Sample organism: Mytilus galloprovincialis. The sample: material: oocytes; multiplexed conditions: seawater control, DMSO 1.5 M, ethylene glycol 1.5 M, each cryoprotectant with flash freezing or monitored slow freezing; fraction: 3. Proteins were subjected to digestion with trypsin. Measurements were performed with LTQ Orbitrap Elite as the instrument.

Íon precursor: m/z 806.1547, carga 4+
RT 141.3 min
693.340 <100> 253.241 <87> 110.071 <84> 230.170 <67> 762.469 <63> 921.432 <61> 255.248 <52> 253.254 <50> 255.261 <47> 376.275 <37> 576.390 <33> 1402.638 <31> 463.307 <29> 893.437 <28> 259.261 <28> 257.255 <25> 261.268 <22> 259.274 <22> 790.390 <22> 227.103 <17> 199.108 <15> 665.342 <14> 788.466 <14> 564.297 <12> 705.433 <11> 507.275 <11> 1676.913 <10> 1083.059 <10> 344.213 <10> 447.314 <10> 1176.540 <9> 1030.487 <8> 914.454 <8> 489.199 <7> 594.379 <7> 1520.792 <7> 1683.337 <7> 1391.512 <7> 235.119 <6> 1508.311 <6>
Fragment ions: imm. H (110.071); cleaved tag (230.170); b1 (344.213); y1 (376.275); y2 (447.314); PEFD internal (489.199); b2 (507.275); b3 (564.297); y3 (594.379); a4 (665.342); b4 (693.340); y5 (762.469); b5 (790.390); a6 (893.437); b6 (921.432)
Potential peptides: {"[+229.1629]-NYGEPMHPEFDALTEDRLDPAFAK[+229.1629]": "90%"}
PTMs: a TMT 6/10/11-plex tag on the N-terminus and a TMT 6/10/11-plex tag on K24 | Molecular formula: C139[13C]8H219N33[15N]2O44S | Precursor mass error: -0.2 ppm | Matched intensity: 49% | Backbone bonds with an ion: 10 of 23 | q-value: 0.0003 | Observed mass: 3220.590 Da